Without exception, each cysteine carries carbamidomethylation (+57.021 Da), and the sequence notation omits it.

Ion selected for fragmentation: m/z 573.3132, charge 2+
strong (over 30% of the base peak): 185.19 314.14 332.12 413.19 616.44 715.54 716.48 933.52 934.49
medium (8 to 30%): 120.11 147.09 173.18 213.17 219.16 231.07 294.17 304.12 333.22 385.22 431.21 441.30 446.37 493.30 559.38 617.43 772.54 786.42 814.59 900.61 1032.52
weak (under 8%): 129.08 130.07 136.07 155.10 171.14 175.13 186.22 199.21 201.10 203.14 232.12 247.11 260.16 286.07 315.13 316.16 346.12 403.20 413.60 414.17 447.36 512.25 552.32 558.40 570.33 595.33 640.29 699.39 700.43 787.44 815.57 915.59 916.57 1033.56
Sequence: DDTVVGILTGR 0.99
Mods: none; Intensity explained: 54%; Bonds covered: 9 of 10; Organism: Nitrosopumilus maritimus; Order taken from the database: none
Fragment ions: 175.13 is y1 | 203.14 is a2 | 213.17 is b2-H2O | 231.07 is b2 | 232.12 is y2 | 304.12 is a3 | 314.14 is b3-H2O | 332.12 is b3 | 333.22 is y3 | 403.20 is a4 | 413.19 is b4-H2O | 431.21 is b4 | 446.37 is y4 | 447.36 is y4 13C | 512.25 is b5-H2O | 559.38 is y5 | 616.44 is y6 | 617.43 is y6 13C | 700.43 is b7 | 715.54 is y7 | 716.48 is y7 13C | 814.59 is y8 | 815.57 is y8 13C | 915.59 is y9 | 916.57 is y9 13C

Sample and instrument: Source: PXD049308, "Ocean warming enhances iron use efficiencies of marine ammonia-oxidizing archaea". The sample was prepared from Nitrosopumilus maritimus SCM1. Conditions of this sample: strain: SCM1; material: whole cells; medium: trace metal clean medium with 1 mM ammonia. Proteolysis: trypsin. Acquisition was done on Orbitrap Fusion. Low-resolution MS/MS; allow 0.5 m/z on fragment masses.